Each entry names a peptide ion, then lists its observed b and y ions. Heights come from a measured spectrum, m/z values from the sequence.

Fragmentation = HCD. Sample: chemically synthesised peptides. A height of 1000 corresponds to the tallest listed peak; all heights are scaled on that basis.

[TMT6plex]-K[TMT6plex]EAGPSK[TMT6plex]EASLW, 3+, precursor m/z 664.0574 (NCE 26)
(205.10 : 429) "y1"
(294.22 : 214) "b1(2+)"
(318.18 : 286) "y2"
(358.74 : 643) "b2(2+)"
(394.26 : 571) "b3(2+)"
(422.77 : 643) "b4(2+)"
(471.29 : 71) "b5(2+)"
(514.81 : 143) "b6(2+)"
(573.82 : 286) "y8(2+)"
(693.44 : 214) "b7(2+)"
(757.96 : 286) "b8(2+)"
(787.51 : 143) "b3"
(793.48 : 500) "b9(2+)"
(837.00 : 1000) "b10(2+)"
(844.53 : 214) "b4"
(893.54 : 857) "b11(2+)"
(962.55 : 71) "y6"
(1049.58 : 71) "y7"
(1146.64 : 357) "y8"
(1203.66 : 429) "y9"
(1274.69 : 357) "y10"

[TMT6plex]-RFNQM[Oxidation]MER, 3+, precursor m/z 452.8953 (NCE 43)
(175.12 : 1000) "y1"
(193.64 : 160) "b1(2+)"
(304.16 : 330) "y2"
(324.19 : 230) "b3(2+)"
(386.27 : 50) "b1"
(388.22 : 440) "b4(2+)"
(435.20 : 480) "y3"
(461.74 : 50) "b5(2+)"
(533.34 : 80) "b2"
(647.38 : 120) "b3"
(775.44 : 50) "b4"

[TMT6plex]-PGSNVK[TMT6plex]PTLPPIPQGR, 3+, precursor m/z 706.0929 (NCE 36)
(175.12 : 230) "y1"
(229.13 : 10) "y4(2+)"
(232.14 : 40) "y2"
(360.20 : 20) "y3"
(382.72 : 140) "y7(2+)"
(384.24 : 40) "b2"
(457.25 : 270) "y4"
(471.28 : 30) "b3"
(521.33 : 740) "b6(2+)"
(569.85 : 30) "b7(2+)"
(570.34 : 30) "y5"
(585.32 : 110) "b4"
(620.38 : 460) "b8(2+)"
(667.39 : 210) "y6"
(676.92 : 800) "b9(2+)"
(684.39 : 220) "b5"
(716.95 : 140) "y11(2+)"
(725.45 : 120) "b10(2+)"
(764.44 : 1000) "y7"
(766.48 : 70) "y12(2+)"
(823.50 : 50) "y13(2+)"
(830.51 : 180) "b12(2+)"
(867.02 : 40) "y14(2+)"
(877.53 : 110) "y8"
(895.53 : 70) "y15(2+)"
(978.57 : 80) "y9"
(1041.65 : 80) "b6"
(1075.63 : 710) "y10"
(1239.75 : 20) "b8"
(1352.83 : 60) "b9"
(1432.88 : 20) "y11"

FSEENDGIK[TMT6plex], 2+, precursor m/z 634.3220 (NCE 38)
(235.11 : 110) "b2"
(364.15 : 40) "b3"
(376.28 : 1000) "y1"
(489.36 : 160) "y2"
(493.19 : 20) "b4"
(546.38 : 630) "y3"
(661.41 : 220) "y4"
(775.45 : 220) "y5"
(904.49 : 90) "y6"
(1033.54 : 30) "y7"
(1120.57 : 10) "y8"

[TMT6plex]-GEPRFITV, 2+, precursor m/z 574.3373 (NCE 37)
(118.09 : 50) "y1"
(219.13 : 280) "y2"
(287.19 : 100) "b1"
(332.22 : 10) "y3"
(335.20 : 410) "b4(2+)"
(408.73 : 100) "b5(2+)"
(416.23 : 1000) "b2"
(465.27 : 110) "b6(2+)"
(513.29 : 30) "b3"
(515.80 : 120) "b7(2+)"
(732.44 : 720) "y6"
(861.48 : 10) "y7"

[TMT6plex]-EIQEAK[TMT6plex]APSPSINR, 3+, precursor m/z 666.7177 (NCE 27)
(175.12 : 230) "y1"
(359.21 : 200) "b1"
(472.30 : 100) "b2"
(579.35 : 480) "b6(2+)"
(586.33 : 90) "y5"
(599.86 : 70) "y9(2+)"
(600.36 : 140) "b3"
(614.87 : 1000) "b7(2+)"
(635.38 : 550) "y10(2+)"
(663.40 : 30) "b8(2+)"
(673.36 : 30) "y6"
(699.90 : 110) "y11(2+)"
(706.91 : 310) "b9(2+)"
(729.40 : 210) "b4"
(763.93 : 130) "y12(2+)"
(770.42 : 350) "y7"
(798.95 : 150) "b11(2+)"
(800.44 : 40) "b5"
(820.47 : 180) "y13(2+)"
(841.45 : 110) "y8"
(855.50 : 90) "b12(2+)"
(912.52 : 220) "b13(2+)"

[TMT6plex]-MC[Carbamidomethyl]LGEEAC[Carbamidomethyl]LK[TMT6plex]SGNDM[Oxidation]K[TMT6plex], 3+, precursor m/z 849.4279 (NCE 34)
(361.21 : 333) "b1"
(376.28 : 333) "y1"
(521.24 : 333) "b2"
(523.31 : 333) "y2"
(634.33 : 167) "b3"
(799.43 : 167) "y10(2+)"
(820.39 : 333) "b5"
(825.92 : 667) "b10(2+)"
(869.44 : 167) "b11(2+)"
(896.43 : 167) "y6"
(949.43 : 167) "b6"
(1012.49 : 1000) "b14(2+)"